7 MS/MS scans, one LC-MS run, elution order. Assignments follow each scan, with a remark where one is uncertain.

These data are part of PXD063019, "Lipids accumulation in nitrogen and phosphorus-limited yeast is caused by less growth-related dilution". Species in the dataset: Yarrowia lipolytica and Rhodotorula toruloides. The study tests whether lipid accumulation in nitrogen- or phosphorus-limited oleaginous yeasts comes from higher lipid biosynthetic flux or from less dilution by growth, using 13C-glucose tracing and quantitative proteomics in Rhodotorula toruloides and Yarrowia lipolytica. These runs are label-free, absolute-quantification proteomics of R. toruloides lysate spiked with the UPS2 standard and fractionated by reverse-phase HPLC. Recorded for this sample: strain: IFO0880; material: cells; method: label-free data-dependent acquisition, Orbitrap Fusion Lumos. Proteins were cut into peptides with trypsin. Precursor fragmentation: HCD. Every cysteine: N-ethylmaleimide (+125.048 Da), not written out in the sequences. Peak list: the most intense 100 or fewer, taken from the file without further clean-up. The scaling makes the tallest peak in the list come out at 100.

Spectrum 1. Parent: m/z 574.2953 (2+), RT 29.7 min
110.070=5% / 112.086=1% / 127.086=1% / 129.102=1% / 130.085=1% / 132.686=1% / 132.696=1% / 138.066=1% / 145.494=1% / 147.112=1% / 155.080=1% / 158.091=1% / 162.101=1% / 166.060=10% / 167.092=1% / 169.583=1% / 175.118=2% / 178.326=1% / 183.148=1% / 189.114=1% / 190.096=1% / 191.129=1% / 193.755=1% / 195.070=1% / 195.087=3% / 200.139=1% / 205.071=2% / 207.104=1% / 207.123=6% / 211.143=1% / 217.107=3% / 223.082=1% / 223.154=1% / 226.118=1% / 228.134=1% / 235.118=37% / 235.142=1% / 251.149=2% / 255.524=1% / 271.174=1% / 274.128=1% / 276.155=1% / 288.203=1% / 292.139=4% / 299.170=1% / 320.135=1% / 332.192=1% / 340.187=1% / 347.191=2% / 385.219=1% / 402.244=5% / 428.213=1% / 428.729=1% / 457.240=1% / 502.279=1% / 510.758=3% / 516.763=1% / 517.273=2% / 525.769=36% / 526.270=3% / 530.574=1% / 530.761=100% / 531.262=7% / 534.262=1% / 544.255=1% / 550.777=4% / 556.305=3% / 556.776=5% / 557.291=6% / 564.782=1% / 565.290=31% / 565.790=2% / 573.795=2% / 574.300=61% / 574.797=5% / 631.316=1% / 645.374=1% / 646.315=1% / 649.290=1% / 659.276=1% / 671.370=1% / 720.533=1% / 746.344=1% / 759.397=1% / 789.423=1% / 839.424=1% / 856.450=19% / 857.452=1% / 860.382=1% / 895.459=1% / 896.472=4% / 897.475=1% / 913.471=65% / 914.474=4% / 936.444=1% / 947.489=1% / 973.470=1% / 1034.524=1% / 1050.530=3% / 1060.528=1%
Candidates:
- PHGPLEDNLR, 99%
Bond coverage: 9 of 9
Order taken from the database: none
Fragment annotation:
  110.070 imm(H)
  112.086 imm(R-NH3)
  127.086 int. GP-CO
  155.080 int. GP
  158.091 y1-NH3+
  167.092 int. HG-CO
  175.118 y1+
  183.148 int. PL-CO
  195.087 int. HG
  200.139 int. NL-CO
  207.123 a2+
  211.143 int. PL
  217.107 b2-H2O+
  228.134 int. NL
  235.118 b2+
  271.174 y2-NH3+
  274.128 b3-H2O+
  288.203 y2+
  292.139 b3+
  340.187 int. PLE
  385.219 y3-NH3+
  402.244 y3+
  428.729 y7++
  457.240 y8++
  502.279 b5+
  516.763 y9-H2O++
  517.273 y4+
  525.769 y9++
  526.270 y9++ isotope
  565.290 precursor-H2O++
  565.790 precursor-H2O++ isotope
  631.316 b6+
  646.315 y5+
  746.344 b7+
  759.397 y6+
  839.424 y7-NH3+
  856.450 y7+
  857.452 y7+ isotope
  860.382 b8+
  895.459 y8-H2O+
  913.471 y8+
  914.474 y8+ isotope
  973.470 b9+
  1050.530 y9+

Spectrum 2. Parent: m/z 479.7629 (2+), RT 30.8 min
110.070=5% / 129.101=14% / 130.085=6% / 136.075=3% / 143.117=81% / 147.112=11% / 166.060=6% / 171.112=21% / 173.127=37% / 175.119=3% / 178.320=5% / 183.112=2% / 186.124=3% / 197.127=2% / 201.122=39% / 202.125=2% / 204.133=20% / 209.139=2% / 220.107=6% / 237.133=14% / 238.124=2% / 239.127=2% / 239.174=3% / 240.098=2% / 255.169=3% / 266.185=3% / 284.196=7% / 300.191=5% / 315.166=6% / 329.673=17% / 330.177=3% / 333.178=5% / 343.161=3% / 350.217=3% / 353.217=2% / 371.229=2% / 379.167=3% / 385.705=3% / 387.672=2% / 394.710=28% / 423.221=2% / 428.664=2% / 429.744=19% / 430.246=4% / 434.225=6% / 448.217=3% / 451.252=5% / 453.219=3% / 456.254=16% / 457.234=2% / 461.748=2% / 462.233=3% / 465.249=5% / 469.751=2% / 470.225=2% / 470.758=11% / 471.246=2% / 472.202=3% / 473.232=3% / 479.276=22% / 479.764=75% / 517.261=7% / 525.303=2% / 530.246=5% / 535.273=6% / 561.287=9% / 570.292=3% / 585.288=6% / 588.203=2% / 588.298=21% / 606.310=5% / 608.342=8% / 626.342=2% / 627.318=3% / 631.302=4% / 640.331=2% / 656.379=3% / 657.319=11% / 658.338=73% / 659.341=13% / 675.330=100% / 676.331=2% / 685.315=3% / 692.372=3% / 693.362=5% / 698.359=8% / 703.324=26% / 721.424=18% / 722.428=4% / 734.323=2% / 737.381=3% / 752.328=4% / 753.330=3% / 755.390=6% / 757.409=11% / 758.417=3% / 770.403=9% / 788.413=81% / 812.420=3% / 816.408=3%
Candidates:
- GIISAT(-h2o)TEGK, 60%
- GIIS(-h2o)ATTEGK, 20%
Fragment annotation (top candidate):
  129.101 y1-H2O+
  130.085 y1-NH3+
  143.117 a2+
  147.112 y1+
  171.112 b2+
  173.127 int. IS-CO
  183.112 int. IS-H2O
  186.124 y2-H2O+
  201.122 int. IS
  202.125 int. IS isotope
  204.133 y2+
  266.185 b3-H2O+
  284.196 b3+
  315.166 y3-H2O+
  333.178 y3+
  343.161 int. SAT(-h2o)T
  353.217 b4-H2O+
  371.229 b4+
  385.705 y8-H2O++
  394.710 y8++
  434.225 y4+
  451.252 y9++
  470.758 precursor-H2O++
  471.246 precursor-NH3++
  479.764 precursor++
  517.261 y5+
  525.303 b6+
  570.292 y6-H2O+
  588.298 y6+
  608.342 b7-H2O+
  626.342 b7+
  657.319 y7-H2O+
  675.330 y7+
  676.331 y7+ isotope
  737.381 b8-H2O+
  755.390 b8+
  770.403 y8-H2O+
  788.413 y8+
  812.420 b9+

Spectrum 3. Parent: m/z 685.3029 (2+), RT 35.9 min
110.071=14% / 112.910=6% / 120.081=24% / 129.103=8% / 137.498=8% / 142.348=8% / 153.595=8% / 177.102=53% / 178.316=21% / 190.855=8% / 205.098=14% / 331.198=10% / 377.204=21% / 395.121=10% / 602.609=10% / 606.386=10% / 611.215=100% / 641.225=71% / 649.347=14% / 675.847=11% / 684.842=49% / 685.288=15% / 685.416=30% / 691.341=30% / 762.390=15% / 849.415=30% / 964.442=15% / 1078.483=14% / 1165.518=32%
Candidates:
- GFSNN(deam)SAWQTEK, 95%
Bond coverage: 6 of 11
Order taken from the database: G1-F2, S6-A7, W8-Q9, T10-K12
Fragment annotation:
  120.081 imm(F)
  129.103 y1-H2O+
  177.102 a2+
  205.098 b2+
  377.204 y3+
  691.341 y5+
  849.415 y7+
  964.442 y8+
  1078.483 y9+
  1165.518 y10+

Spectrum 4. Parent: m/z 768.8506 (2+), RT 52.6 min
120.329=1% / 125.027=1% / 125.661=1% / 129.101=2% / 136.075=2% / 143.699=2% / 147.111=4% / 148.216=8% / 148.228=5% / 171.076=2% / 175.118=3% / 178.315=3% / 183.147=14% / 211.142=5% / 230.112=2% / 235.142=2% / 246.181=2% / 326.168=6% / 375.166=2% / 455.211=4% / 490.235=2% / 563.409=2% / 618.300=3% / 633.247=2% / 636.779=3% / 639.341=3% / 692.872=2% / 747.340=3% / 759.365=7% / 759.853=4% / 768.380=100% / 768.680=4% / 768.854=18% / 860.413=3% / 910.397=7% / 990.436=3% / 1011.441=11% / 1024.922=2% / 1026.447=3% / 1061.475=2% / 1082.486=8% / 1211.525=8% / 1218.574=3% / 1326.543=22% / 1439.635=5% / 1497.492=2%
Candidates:
- PLDEATYEQWER, 99%
Bond coverage: 10 of 11
Order taken from the database: W10-E11
Fragment annotation:
  136.075 imm(Y)
  175.118 y1+
  183.147 a2+
  211.142 b2+
  326.168 b3+
  455.211 b4+
  490.235 y3+
  618.300 y4+
  747.340 y5+
  759.853 precursor-H2O++
  910.397 y6+
  1011.441 y7+
  1082.486 y8+
  1211.525 y9+
  1326.543 y10+
  1439.635 y11+

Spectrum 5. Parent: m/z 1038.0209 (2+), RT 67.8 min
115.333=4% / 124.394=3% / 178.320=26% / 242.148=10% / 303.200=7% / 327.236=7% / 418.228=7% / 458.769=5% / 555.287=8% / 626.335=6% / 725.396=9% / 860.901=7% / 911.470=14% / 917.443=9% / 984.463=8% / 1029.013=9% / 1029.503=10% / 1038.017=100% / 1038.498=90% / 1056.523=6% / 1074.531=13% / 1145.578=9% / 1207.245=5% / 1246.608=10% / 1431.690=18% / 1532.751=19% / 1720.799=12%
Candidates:
- LGALGMTGQTAYWGIHDVGK, 99%
Bond coverage: 12 of 19
Order taken from the database: L1-A3, G5-M6, G8-Q9, G14-I15, V18-K20
Fragment annotation:
  242.148 b3+
  303.200 y3+
  418.228 y4+
  555.287 y5+
  626.335 b7-H2O+
  725.396 y7+
  860.901 y16++
  911.470 y8+
  917.443 y17++
  984.463 b11-NH3+
  1029.013 precursor-H2O++
  1038.017 precursor++
  1056.523 y9-H2O+
  1074.531 y9+
  1145.578 y10+
  1246.608 y11+
  1431.690 y13+
  1532.751 y14+
  1720.799 y16+

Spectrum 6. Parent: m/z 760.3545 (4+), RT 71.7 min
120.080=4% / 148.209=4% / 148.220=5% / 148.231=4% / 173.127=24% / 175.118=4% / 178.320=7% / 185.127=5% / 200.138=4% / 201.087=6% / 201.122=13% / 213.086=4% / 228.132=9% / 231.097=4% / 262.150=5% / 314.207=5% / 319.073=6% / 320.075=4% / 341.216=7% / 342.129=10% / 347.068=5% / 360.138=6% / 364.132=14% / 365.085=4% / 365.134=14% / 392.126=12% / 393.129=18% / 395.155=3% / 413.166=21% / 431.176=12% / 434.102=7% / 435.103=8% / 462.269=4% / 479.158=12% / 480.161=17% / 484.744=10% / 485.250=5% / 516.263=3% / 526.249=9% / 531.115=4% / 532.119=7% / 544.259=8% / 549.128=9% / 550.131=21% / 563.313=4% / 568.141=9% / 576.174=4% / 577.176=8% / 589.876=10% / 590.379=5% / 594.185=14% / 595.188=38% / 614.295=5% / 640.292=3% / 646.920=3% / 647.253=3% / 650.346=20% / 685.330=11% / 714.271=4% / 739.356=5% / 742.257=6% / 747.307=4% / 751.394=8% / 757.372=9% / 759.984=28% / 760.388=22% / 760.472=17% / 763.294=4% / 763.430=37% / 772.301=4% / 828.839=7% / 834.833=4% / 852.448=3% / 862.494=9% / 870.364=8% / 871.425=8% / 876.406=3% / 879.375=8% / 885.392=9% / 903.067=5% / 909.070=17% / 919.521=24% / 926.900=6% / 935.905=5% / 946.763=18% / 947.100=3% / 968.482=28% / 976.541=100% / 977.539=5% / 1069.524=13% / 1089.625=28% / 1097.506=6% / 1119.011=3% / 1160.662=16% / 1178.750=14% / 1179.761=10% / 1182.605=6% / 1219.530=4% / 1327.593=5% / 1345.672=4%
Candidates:
- SLIAESDESAHDVDHSYITPSVAEYFR, 99%
Bond coverage: 13 of 26
Order taken from the database: S1-L2, E5-S6, D7-E8, S9-S16, S21-V22, E24-F26
Fragment annotation:
  120.080 imm(F)
  173.127 a2+
  175.118 y1+
  201.122 b2+
  314.207 b3+
  484.744 y8++
  485.250 y8++ isotope
  614.295 y4+
  685.330 y5+
  871.425 y7+
  885.392 y23+++
  909.070 y24+++
  946.763 y25+++
  947.100 y25+++ isotope
  968.482 y8+
  1069.524 y9+
  1097.506 y19++
  1119.011 b21-H2O++
  1182.605 y10+
  1219.530 y21++
  1327.593 y23++
  1345.672 y11+

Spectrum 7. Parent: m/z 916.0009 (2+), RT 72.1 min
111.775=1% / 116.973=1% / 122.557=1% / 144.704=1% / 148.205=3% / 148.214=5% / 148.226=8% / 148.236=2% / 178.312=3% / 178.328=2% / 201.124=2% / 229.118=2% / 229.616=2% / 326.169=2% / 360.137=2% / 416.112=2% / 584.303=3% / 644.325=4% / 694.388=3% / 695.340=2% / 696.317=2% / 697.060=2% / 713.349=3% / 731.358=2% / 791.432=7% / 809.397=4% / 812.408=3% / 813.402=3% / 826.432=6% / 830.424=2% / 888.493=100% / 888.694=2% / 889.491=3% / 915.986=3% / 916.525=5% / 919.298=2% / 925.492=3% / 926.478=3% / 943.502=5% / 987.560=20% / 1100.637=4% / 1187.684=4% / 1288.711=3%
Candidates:
- DLISNTSIVPPPPPVER, 99%
Bond coverage: 8 of 16
Order taken from the database: D1-L2, I3-N5, P12-R17
Fragment annotation:
  201.124 a2+
  229.118 b2+
  326.169 int. PVE
  644.325 b6+
  694.388 y6+
  713.349 b7-H2O+
  731.358 b7+
  791.432 y7+
  826.432 b8-H2O+
  888.493 y8+
  889.491 y8+ isotope
  925.492 b9-H2O+
  926.478 b9-NH3+
  943.502 b9+
  987.560 y9+
  1100.637 y10+
  1187.684 y11+
  1288.711 y12+